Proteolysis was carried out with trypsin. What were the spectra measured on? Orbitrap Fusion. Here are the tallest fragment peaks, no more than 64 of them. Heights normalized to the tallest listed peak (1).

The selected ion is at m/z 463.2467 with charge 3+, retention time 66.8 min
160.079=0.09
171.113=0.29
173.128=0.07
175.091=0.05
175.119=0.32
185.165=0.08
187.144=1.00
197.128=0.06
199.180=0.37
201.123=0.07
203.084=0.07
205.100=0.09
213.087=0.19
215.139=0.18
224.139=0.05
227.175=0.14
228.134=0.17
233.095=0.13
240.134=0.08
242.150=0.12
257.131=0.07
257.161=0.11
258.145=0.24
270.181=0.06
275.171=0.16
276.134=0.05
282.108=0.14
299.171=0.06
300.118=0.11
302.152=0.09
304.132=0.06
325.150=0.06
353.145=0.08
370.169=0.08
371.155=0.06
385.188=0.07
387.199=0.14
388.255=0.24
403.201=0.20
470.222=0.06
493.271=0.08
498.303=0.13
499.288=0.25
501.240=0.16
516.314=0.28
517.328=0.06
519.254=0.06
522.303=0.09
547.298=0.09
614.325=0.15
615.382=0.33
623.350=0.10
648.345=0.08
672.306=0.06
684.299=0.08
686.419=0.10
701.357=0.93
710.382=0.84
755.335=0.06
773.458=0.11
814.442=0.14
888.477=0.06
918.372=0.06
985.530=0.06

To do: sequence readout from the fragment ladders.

The precursor at m/z 463.2467, charge 3+, has a neutral mass of 1386.718 Da.

The y ions, taken from the C-terminus, build up from water plus a proton (19.018):
y2 275.171: +256.153 = a gap that fits K + Q (order open)
y3 388.255: +113.084 = L/I
y4 516.314: +128.059 = Q
y5 615.382: +99.068 = V
y6 686.419: +71.037 = A
y7 773.458: +87.039 = S
y8 888.477: +115.019 = D
y9 985.530: +97.053 = P
The whole peptide (MH+) lies 402.20 above the last y ion, matching a gap, not read here

The b-ion series, read from the N-terminus, with a start of 1.007 (one proton):
b2 171.113: +170.106 = a gap that fits A + V, or G + L/I (order open)
b3 302.152: +131.039 = M
b4 403.201: +101.049 = T

From these steps alone: <170.106>MTPDSAVQL<256.153>. L is written for L/I.

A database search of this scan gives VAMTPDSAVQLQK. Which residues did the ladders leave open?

VA accounts for the 170.106 gap (calc. 170.106).
QK accounts for the 256.153 gap (calc. 256.154).
Total: 1386.718 Da calculated, 1386.718 Da from the precursor.

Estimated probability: 0.99
Peak annotations:
mz,ion
275.171,y2
388.255,y3
516.314,y4
615.382,y5
686.419,y6
773.458,y7
888.477,y8
985.530,y9
493.271,y9++
171.113,b2
302.152,b3
403.201,b4
257.161,y2-H2O
258.145,y2-NH3
498.303,y4-H2O
499.288,y4-NH3
385.188,b4-H2O
684.299,b7-H2O
755.335,b8-H2O
282.108,internal PDS-H2O
299.171,internal AVQ
300.118,internal PDS
304.132,internal AMT
371.155,internal PDSA
470.222,internal PDSAV